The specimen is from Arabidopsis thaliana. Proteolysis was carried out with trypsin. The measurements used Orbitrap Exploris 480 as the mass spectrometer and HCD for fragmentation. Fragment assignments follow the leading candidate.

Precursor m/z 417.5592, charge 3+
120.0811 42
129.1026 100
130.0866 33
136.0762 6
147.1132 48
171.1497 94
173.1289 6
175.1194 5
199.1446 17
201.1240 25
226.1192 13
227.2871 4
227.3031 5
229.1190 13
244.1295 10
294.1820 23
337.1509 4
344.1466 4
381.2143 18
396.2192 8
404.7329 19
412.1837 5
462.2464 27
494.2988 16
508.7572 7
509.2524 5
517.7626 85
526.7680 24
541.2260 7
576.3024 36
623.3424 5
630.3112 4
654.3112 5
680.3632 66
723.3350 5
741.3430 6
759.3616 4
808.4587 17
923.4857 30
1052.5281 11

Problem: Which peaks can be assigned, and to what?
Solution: y1+ at 147.1132 | y2+ at 294.1820 | y3+ at 381.2143 | y4+ at 494.2988 | y5+ at 623.3424 | y6+ at 680.3632 | y7+ at 808.4587 | y7++ at 404.7329 | y8+ at 923.4857 | y8++ at 462.2464 | y9+ at 1052.5281 | y9++ at 526.7680 | y10++ at 576.3024 | b2+ at 199.1446 | y1-H2O+ at 129.1026 | y1-NH3+ at 130.0866 | y7-NH3++ at 396.2192 | y9-H2O++ at 517.7626 | a2+ at 171.1497 | int. LS-CO at 173.1289 | int. LS at 201.1240 | int. VE at 229.1190 | int. DK at 244.1295 | int. VED at 344.1466 | imm. F at 120.0811

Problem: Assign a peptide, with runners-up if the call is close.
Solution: VVEDKGELSFK (confidence 99%)

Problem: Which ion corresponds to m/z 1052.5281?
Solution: For m/z 1052.5281, the assignment is y9+: the last 9 residues (EDKGELSFK), charge 1+.

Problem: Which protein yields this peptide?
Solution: Glycosyl transferase family 1 domain-containing protein (At3g15940, A0A654F7L8), residues 290 to 300 (not unique: other genes encoding it, 6).

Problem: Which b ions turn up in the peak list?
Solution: b2.